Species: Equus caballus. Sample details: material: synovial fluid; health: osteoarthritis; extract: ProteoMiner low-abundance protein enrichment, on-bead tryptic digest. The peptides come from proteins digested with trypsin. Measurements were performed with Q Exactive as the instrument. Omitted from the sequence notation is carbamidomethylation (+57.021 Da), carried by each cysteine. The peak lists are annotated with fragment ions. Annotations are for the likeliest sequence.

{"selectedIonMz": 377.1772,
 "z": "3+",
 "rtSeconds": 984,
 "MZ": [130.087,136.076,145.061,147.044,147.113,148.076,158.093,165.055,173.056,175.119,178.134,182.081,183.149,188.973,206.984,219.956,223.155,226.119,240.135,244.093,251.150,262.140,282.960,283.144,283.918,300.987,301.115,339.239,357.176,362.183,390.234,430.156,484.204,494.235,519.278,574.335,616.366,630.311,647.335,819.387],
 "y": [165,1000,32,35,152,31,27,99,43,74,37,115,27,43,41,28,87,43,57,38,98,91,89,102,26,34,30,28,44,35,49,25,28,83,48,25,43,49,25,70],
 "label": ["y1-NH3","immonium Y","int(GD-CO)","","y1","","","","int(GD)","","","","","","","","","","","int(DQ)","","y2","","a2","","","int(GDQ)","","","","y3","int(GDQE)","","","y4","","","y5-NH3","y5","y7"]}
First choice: FYGDQEKDK (99%)
Mods: none
Calculated monoisotopic mass: 1128.5088 Da
Precursor error: +0.9 ppm
Bond coverage: 6 of 8
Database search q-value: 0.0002